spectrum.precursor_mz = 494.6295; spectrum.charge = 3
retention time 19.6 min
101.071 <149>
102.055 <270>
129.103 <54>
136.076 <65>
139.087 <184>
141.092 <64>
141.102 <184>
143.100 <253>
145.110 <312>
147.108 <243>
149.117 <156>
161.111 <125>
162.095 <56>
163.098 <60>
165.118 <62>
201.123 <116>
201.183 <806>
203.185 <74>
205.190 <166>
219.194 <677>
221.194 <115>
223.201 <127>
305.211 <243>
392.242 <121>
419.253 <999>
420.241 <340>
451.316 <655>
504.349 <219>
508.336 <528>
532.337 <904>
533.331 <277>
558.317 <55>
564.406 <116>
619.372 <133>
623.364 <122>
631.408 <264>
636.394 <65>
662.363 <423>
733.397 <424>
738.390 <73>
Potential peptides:
  (itraq8)-NIVLDDGK(itraq8), 0.99
Chemical formula: C51[13C]14H112N16[15N]2O20
Share of listed intensity explained: 37%
Matched peaks:
101.071 <149> (unknown)
102.055 <270> (unknown)
129.103 <54> (unknown)
136.076 <65> (unknown)
139.087 <184> (unknown)
141.092 <64> (unknown)
141.102 <184> (unknown)
143.100 <253> (unknown)
145.110 <312> (unknown)
147.108 <243> (unknown)
149.117 <156> (unknown)
161.111 <125> (unknown)
162.095 <56> (unknown)
163.098 <60> (unknown)
165.118 <62> (unknown)
201.123 <116> (unknown)
201.183 <806> (unknown)
203.185 <74> (unknown)
205.190 <166> (unknown)
219.194 <677> (unknown)
221.194 <115> (unknown)
223.201 <127> (unknown)
305.211 <243> (cleaved tag)
392.242 <121> (unknown)
419.253 <999> (b1)
420.241 <340> (unknown)
451.316 <655> (y1)
504.349 <219> (unknown)
508.336 <528> (y2)
532.337 <904> (b2)
533.331 <277> (unknown)
558.317 <55> (unknown)
564.406 <116> (unknown)
619.372 <133> (unknown)
623.364 <122> (y3)
631.408 <264> (b3)
636.394 <65> (unknown)
662.363 <423> (unknown)
733.397 <424> (unknown)
738.390 <73> (y4)

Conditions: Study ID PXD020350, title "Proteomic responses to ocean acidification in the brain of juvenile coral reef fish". Sampled organism(s): Acanthochromis polyacanthus. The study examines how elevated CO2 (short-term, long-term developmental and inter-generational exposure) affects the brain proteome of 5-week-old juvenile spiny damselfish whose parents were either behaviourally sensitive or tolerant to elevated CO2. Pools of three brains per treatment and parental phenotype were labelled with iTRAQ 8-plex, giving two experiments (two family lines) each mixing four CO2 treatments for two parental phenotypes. Digestion protease: trypsin. Acquired on Q Exactive HF.